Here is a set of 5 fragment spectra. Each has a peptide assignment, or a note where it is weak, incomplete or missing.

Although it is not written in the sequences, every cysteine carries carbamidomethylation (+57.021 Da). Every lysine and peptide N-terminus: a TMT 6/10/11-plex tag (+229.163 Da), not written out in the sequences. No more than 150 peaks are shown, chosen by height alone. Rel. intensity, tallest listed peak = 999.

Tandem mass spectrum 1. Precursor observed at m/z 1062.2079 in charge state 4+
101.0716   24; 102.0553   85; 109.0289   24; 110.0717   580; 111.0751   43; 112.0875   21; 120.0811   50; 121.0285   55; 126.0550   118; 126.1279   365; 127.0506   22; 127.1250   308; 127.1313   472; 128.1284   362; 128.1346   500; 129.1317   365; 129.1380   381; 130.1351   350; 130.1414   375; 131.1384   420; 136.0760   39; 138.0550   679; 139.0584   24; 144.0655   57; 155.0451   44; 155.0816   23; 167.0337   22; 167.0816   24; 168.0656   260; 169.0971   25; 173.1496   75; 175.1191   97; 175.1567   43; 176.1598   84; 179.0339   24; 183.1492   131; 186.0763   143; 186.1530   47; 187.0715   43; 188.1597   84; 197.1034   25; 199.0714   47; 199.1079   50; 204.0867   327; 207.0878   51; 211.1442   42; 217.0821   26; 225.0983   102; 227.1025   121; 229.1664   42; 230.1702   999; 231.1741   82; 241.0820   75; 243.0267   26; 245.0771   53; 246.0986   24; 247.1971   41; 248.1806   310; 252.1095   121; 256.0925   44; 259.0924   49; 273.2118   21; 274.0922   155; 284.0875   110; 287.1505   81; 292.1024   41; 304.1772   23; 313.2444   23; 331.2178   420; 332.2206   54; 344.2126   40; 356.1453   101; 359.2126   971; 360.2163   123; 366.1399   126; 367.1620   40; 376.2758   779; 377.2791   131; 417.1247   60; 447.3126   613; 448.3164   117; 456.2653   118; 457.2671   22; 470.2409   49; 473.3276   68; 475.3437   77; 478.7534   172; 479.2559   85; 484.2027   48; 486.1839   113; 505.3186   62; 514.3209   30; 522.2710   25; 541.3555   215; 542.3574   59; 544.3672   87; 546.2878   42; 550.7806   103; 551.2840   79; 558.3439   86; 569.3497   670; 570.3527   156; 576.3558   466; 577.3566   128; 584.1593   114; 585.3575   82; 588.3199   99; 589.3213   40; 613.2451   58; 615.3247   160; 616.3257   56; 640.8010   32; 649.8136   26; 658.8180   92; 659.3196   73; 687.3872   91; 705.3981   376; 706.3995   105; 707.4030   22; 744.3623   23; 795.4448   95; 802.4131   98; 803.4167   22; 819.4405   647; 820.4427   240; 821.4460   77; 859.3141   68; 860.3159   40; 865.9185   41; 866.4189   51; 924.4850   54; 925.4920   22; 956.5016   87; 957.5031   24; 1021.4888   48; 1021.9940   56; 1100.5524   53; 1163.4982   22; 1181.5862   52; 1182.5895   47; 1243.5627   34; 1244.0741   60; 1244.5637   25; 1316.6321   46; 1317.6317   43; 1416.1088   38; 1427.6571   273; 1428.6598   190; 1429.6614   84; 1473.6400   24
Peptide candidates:
#1 EPIPEEQEMDFRPVDEGEECS[Phospho]DSEGSHNEEAK as its M+2 isotope (confidence 85%)
#2 EPIPEEQEMDFRPVDEGEECSDS[Phospho]EGSHNEEAK as its M+2 isotope (confidence 15%)
The site of the modification is ambiguous.
Fragment ions (top candidate): 230.1702 (whole tag), 359.2126 (b1), 376.2758 (y1), 569.3497 (b3), 819.4405 (y5), 447.3126 (y2), 110.0717 (Imm-H), 128.1346 (tag reporter), 127.1313 (tag reporter), 576.3558 (y3), 131.1384 (tag reporter), 331.2178 (a1), 129.1380 (tag reporter), 705.3981 (y4), 130.1414 (tag reporter), 126.1279 (tag reporter), 129.1317 (tag reporter), 128.1284 (tag reporter), 130.1351 (tag reporter), 127.1250 (tag reporter), 1427.6571 (b10), 820.4427 (y5 iso1), 541.3555 (a3), 1428.6598 (b10 iso1), 478.7534 (y6^2+), 570.3527 (b3 iso1), 183.1492 (internal PI-CO), 377.2791 (y1 iso1), 577.3566 (y3 iso1), 360.2163 (b1 iso1), 227.1025 (internal PE), 252.1095 (internal HN), 456.2653 (b2), 448.3164 (y2 iso1), 706.3995 (y4 iso1), 550.7806 (y8^2+), 225.0983 (internal SH), 356.1453 (internal PEE), 802.4131 (y5-NH3), 795.4448 (b5), 658.8180 (y10^2+), 687.3872 (y4-H2O), 956.5016 (y6), 558.3439 (y3-H2O), 102.0553 (Imm-E), 479.2559 (y6^2+ iso1), 1429.6614 (b10 iso2), 231.1741 (whole tag iso1), 551.2840 (y8^2+ iso1), 821.4460 (y5 iso2), 241.0820 (internal EE-H2O), 659.3196 (y10^2+ iso1), 1244.0741 (b19^2+ iso1), 542.3574 (a3 iso1), 613.2451 (internal PEEQE), 1021.9940 (b15^2+ iso1), 924.4850 (b6), 332.2206 (a1 iso1), 245.0771 (internal DE), 1100.5524 (y8), 1181.5862 (b8), 207.0878 (internal SH-H2O), 866.4189 (b12^2+ iso1), 120.0811 (Imm-F), 199.1079 (internal PE-CO), 259.0924 (internal EE), 470.2409 (y6-NH3^2+), 484.2027 (internal PEEQ), 1021.4888 (b15^2+), 1182.5895 (b8 iso1), 199.0714 (internal SE-H2O), 1316.6321 (y10), 1317.6317 (y10 iso1), 187.0715 (internal EG), 111.0751 (Imm-H iso1), 211.1442 (internal PI), 865.9185 (b12^2+), 1243.5627 (b19^2+), 649.8136 (y10-H2O^2+), 217.0821 (internal SE), 1244.5637 (b19^2+ iso2), 197.1034 (internal SH-CO), 522.2710 (y7^2+), 101.0716 (Imm-Q), 957.5031 (y6 iso1), 304.1772 (internal FR), 707.4030 (y4 iso2), 803.4167 (y5-NH3 iso1), 925.4920 (b6 iso1), 457.2671 (b2 iso1), 112.0875 (Imm-R-NH3)

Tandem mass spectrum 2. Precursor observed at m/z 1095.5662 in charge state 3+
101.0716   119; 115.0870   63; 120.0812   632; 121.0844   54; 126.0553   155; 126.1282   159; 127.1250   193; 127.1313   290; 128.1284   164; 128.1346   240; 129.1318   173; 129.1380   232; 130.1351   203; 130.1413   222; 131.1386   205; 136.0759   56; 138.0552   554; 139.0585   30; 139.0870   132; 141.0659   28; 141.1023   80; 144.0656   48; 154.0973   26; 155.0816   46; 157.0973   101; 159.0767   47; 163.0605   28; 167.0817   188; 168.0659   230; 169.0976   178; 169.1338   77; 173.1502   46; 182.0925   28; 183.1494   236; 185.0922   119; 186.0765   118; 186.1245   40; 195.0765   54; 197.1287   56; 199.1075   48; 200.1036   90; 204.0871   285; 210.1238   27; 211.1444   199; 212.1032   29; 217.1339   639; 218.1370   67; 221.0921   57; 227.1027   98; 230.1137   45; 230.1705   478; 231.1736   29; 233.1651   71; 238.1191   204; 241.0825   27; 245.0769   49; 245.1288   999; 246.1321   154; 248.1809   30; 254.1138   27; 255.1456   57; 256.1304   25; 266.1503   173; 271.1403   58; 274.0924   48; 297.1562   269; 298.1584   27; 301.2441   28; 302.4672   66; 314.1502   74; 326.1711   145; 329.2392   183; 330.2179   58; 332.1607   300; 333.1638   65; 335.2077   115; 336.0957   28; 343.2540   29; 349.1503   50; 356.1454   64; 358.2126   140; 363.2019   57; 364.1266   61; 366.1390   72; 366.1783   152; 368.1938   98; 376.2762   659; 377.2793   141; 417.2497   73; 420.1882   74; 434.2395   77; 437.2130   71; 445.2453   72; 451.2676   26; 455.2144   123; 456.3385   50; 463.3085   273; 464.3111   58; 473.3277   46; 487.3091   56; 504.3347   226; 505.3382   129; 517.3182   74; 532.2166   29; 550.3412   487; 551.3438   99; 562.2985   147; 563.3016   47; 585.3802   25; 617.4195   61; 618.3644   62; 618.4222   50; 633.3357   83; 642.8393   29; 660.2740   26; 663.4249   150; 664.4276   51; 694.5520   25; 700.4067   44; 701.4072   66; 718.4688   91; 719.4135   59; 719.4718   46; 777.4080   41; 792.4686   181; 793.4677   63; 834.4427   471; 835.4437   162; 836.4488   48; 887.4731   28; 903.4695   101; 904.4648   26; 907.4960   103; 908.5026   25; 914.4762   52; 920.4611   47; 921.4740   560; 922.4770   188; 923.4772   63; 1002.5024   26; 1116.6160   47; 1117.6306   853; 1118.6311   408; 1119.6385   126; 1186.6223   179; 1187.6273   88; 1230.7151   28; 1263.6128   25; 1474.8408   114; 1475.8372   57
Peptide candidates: unidentified

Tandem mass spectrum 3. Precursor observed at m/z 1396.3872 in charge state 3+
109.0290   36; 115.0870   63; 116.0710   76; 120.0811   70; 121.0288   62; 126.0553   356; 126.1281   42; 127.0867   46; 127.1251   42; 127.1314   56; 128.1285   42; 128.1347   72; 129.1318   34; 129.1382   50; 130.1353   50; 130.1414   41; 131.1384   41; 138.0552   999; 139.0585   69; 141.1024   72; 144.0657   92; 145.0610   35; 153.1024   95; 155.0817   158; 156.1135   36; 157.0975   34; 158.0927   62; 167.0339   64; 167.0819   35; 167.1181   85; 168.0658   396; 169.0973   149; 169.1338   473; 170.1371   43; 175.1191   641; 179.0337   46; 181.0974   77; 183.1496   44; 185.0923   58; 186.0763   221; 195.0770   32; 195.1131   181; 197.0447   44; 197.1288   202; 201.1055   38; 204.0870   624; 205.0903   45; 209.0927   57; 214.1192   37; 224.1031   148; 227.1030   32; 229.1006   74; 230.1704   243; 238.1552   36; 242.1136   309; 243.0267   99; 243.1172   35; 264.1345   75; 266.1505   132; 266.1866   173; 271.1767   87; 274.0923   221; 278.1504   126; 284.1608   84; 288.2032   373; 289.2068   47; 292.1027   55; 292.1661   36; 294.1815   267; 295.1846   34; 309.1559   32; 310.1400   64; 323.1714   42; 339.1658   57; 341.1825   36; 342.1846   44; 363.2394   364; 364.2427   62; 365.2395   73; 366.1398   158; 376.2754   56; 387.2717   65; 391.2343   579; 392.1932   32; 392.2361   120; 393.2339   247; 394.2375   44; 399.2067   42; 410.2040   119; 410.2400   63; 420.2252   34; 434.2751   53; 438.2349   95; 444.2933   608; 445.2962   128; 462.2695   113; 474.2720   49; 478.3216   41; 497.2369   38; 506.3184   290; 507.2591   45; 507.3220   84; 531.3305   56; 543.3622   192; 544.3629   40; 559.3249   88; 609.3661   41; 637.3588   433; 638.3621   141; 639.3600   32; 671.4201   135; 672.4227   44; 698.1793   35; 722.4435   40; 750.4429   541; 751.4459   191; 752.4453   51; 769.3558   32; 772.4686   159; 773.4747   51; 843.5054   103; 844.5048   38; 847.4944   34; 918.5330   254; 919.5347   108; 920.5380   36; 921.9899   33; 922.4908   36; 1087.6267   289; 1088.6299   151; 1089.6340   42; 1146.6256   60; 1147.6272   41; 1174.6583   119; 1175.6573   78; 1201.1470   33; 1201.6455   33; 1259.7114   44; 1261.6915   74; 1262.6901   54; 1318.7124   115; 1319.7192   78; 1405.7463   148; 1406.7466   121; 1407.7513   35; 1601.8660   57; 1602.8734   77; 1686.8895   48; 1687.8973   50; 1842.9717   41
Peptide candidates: none found

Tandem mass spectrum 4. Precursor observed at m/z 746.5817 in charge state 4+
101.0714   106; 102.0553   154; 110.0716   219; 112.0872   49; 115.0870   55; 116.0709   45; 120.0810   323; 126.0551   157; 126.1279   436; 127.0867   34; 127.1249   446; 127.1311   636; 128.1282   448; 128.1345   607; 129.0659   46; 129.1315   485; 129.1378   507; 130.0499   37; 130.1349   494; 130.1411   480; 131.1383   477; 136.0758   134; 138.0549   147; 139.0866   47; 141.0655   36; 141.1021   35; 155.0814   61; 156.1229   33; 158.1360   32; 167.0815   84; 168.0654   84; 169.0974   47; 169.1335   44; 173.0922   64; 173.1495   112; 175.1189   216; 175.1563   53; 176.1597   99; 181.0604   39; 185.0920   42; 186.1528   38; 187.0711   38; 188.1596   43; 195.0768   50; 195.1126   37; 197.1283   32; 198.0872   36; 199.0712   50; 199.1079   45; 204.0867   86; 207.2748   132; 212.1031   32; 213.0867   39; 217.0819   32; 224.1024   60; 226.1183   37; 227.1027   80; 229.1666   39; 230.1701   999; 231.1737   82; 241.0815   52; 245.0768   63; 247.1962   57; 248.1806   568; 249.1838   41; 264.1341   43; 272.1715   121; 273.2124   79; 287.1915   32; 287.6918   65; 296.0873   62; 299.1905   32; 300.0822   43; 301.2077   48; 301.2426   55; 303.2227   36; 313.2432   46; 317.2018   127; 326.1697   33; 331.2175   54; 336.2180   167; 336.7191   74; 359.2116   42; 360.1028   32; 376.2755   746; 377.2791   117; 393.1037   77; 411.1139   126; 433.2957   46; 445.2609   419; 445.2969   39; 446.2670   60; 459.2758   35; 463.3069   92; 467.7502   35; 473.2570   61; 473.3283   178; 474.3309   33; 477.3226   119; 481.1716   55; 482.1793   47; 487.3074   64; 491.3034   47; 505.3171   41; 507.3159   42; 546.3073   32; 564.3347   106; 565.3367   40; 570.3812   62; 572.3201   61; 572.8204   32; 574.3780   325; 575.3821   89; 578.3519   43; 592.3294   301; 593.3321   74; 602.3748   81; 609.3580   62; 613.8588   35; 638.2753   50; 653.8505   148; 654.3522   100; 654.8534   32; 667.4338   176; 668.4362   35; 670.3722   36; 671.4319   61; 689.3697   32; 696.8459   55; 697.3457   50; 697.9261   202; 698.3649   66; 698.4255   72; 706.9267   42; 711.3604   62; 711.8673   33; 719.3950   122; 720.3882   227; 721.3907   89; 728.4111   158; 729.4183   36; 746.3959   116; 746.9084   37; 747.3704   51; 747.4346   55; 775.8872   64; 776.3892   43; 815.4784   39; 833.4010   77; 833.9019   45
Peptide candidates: none found

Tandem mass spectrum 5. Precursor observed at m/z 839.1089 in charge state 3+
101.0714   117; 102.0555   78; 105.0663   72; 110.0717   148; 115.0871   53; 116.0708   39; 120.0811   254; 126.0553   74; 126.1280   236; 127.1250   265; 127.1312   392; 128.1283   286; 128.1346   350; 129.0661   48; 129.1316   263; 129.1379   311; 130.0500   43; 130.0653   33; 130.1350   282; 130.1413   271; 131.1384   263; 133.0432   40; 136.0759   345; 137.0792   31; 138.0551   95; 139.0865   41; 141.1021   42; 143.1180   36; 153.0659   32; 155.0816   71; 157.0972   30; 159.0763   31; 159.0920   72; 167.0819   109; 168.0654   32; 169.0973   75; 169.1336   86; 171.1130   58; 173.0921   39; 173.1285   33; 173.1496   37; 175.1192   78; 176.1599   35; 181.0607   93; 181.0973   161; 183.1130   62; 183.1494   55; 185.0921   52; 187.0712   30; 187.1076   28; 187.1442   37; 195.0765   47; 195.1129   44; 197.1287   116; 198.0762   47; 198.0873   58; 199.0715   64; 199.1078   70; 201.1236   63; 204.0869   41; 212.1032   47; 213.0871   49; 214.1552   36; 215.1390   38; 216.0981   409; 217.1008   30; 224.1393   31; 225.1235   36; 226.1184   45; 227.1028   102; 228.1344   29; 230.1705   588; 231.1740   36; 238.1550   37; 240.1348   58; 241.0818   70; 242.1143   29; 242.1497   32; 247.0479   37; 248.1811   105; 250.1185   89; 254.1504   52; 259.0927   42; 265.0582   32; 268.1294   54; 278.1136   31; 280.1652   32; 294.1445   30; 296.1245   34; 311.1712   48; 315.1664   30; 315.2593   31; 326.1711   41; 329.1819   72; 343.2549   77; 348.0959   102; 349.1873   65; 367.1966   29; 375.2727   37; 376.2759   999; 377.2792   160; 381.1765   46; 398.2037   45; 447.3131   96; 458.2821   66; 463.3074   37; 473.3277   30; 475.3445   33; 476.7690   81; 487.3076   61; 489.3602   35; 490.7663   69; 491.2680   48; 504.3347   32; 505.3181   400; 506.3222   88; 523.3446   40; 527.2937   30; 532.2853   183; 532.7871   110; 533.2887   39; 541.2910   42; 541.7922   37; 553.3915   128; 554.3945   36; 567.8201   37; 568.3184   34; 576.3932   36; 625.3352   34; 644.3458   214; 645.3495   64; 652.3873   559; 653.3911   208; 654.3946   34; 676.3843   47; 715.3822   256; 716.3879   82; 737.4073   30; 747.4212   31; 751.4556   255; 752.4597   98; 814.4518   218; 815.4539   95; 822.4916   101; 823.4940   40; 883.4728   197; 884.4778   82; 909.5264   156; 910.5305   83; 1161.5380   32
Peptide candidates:
#1 LDADAVS[Phospho]PTVSQLSAVFEK (confidence 99%)
Fragment ions: 376.2759 (y1), 230.1705 (whole tag), 652.3873 (y3), 505.3181 (y2), 127.1312 (tag reporter), 128.1346 (tag reporter), 129.1379 (tag reporter), 128.1283 (tag reporter), 130.1350 (tag reporter), 130.1413 (tag reporter), 127.1250 (tag reporter), 129.1316 (tag reporter), 131.1384 (tag reporter), 715.3822 (b5), 751.4556 (y4), 120.0811 (Imm-F), 126.1280 (tag reporter), 814.4518 (b6), 644.3458 (b4), 653.3911 (y3 iso1), 883.4728 (b7-H3PO4), 377.2792 (y1 iso1), 909.5264 (y6), 101.0714 (Imm-Q), 822.4916 (y5), 752.4597 (y4 iso1), 815.4539 (b6 iso1), 506.3222 (y2 iso1), 910.5305 (y6 iso1), 716.3879 (b5 iso1), 884.4778 (b7-H3PO4 iso1), 102.0555 (Imm-E), 343.2549 (b1), 329.1819 (internal SQL), 458.2821 (b2), 645.3495 (b4 iso1), 487.3076 (y2-H2O), 311.1712 (internal SQL-H2O), 823.4940 (y5 iso1), 231.1740 (whole tag iso1), 654.3946 (y3 iso2), 1161.5380 (b9-H2O), 315.2593 (a1), 315.1664 (internal VSQ)

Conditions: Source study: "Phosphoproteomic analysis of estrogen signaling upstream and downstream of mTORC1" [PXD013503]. In terms of species, the sample is from Homo sapiens. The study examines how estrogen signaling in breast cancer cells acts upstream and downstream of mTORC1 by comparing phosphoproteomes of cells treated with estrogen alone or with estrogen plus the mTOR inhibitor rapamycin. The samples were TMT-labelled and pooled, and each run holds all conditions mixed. Data were collected on Q Exactive.